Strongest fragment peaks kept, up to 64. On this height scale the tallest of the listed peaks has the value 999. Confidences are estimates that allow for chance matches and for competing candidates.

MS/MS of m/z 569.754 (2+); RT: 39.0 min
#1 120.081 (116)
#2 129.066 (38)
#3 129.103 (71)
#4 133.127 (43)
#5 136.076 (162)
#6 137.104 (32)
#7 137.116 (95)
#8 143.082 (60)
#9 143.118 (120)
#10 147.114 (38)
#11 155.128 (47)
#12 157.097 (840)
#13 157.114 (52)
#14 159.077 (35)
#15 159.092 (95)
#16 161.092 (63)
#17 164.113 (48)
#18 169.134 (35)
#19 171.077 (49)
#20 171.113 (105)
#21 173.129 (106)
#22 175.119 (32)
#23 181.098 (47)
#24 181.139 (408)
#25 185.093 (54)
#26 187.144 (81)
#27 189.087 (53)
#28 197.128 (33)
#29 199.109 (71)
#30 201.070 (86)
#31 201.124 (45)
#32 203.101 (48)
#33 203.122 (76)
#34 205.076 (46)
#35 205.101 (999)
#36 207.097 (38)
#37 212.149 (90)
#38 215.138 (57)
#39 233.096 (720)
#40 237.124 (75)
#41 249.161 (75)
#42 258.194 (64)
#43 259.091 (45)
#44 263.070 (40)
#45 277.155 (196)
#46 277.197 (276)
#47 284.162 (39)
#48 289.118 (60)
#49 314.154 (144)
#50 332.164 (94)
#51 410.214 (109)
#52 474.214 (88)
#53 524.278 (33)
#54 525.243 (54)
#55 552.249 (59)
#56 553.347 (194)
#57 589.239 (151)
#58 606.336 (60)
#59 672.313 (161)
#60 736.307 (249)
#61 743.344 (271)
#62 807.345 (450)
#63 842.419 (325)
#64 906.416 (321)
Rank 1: TMVAFDM(+15.99)DGK(+8.01) [0.99]
Explained intensity: 51% | Bond coverage: 7 of 9 | Source protein: N-alpha-acetyltransferase 35, NatC auxiliary subunit (NAA35, Q5VZE5) | Neutral mass: 1137.493 Da | Order not fixed by the main ion series: T1-M2, M7-D8
What each peak is:
imm. F: 120.081
y(1)-H2O+: 137.116
y(1)+: 155.128
a(2)+: 205.101
y(2)+: 212.149
b(2)+: 233.096
b(3)-H2O+: 314.154
b(3)+: 332.164
y(4)-CH4SO+: 410.214
y(4)+: 474.214
y(5)-CH4SO+: 525.243
y(5)+: 589.239
y(6)-CH4SO+: 672.313
y(6)+: 736.307
y(7)-CH4SO+: 743.344
y(7)+: 807.345
y(8)-CH4SO+: 842.419
y(8)+: 906.416

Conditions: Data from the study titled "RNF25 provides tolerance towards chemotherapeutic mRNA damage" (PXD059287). Organism(s): Homo sapiens. The sample: strain: HAP1; material: cells; dose: 5 µM; time: 4 hours; extract: diGly (ubiquitin remnant) peptide enrichment. Cleaved with trypsin. The instrument was Q Exactive Plus, and the fragmentation method was HCD.